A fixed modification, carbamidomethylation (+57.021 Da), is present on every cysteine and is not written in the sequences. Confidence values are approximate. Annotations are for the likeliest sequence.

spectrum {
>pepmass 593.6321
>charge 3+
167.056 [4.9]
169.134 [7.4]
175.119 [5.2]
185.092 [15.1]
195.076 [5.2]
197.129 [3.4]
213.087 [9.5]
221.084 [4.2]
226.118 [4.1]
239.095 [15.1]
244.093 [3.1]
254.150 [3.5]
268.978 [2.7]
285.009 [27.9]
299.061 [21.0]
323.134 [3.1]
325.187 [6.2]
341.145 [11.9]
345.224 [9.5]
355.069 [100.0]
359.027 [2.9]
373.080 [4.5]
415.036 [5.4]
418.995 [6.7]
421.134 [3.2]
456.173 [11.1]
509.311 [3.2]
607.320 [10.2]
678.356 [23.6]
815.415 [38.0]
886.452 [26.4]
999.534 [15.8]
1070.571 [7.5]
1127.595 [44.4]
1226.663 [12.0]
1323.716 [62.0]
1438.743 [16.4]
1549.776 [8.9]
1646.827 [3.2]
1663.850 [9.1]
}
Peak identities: y1 (175.119) | y3 (345.224) | y5 (607.320) | y6 (678.356) | y7 (815.415) | y8 (886.452) | y9 (999.534) | y10 (1070.571) | y11 (1127.595) | y12 (1226.663) | y13 (1323.716) | y14 (1438.743) | y16 (1663.850) | b2 (213.087) | b3 (341.145) | b4 (456.173) | y15-NH3 (1549.776) | y16-NH3 (1646.827) | b2-H2O (195.076) | b3-H2O (323.134) | a2 (185.092) | int(PV-CO) (169.134) | int(PV) (197.129) | int(PQ) (226.118) | int(QD) (244.093) | int(PVG) (254.150) | int(PVGA) (325.187) | int(PVGALA) (509.311)
Proposed peptide: DPQDPVGALAHAFDAVR
Probability correct: 0.99
Modifications: none | Formula: C78H119N23O25 | Monoisotopic mass: 1777.8747 Da | Intensity explained: 66% | Cleavages seen: 14 of 16 | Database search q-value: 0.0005 | Order taken from the database: F13-D14, A15-V16

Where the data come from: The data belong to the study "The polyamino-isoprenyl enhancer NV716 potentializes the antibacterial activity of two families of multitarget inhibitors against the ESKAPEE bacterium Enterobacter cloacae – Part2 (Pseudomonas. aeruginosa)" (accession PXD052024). The sample comes from Pseudomonas aeruginosa BWHPSA046. The peptides result from digestion with trypsin. The spectra were recorded on Q Exactive Plus. Processing: isotope clusters collapsed and converted to charge 1; other peaks left as measured.